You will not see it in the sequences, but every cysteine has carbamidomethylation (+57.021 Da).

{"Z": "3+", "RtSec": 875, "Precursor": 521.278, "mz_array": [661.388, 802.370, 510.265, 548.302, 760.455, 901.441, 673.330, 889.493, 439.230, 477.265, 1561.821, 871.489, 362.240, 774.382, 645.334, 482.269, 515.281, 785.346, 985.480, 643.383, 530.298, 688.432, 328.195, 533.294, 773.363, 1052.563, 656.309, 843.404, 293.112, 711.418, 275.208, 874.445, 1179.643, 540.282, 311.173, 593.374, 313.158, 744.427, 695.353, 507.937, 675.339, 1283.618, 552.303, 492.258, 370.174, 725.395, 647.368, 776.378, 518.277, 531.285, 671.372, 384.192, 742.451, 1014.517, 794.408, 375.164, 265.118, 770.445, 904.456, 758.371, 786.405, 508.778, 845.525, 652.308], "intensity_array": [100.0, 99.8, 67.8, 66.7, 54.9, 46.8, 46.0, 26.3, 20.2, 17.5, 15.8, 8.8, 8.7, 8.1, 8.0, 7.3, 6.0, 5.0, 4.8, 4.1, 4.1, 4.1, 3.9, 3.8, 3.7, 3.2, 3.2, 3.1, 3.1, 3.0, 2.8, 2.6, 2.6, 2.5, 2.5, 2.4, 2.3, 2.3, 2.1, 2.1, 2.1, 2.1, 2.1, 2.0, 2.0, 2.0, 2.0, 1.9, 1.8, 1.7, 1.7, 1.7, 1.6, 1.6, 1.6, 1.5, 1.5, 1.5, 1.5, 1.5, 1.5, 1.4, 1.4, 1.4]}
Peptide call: QIS(-h2o)QAYEVLADSKK
How sure: 80%
Lower-ranked matches: another sequence or form [20%]
Neutral mass: 1560.812 Da
What each peak is: internal YE-CO (265.118), y2 (275.208), internal YE (293.112), b3 (311.173), y3 (362.240), b4 (439.230), y4 (477.265), a5 (482.269), b5-H2O (492.258), b5 (510.265), p-H2O^3 (515.281), y9-NH3^2 (518.277), y5-H2O (530.298), y5 (548.302), y6-H2O (643.383), a6 (645.334), b6-NH3 (656.309), y6 (661.388), b6 (673.330), y7-H2O (742.451), y7 (760.455), a7 (774.382), b7-NH3 (785.346), b7 (802.370), y8-H2O (871.489), y8 (889.493), b8 (901.441), b9 (1014.517), y9 (1052.563), p (1561.821)

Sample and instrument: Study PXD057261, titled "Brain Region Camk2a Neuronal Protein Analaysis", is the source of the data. The sample was prepared from Mus musculus. Camk2a+ excitatory neurons in mice were labelled in vivo with a cell-type-specific BONCAT tool (mutant PheRS expressed under Camk2a-Cre), brain regions were dissected, and labelled nascent proteins were enriched and analysed by LC-MS. These runs compare cortex from a BONCAT transgenic mouse with a wild-type background control to identify labelled neuronal proteins. Sample details: extract: BONCAT-labelled protein enrichment (DBCO beads). For digestion, trypsin was used. The mass spectrometer was timsTOF Pro.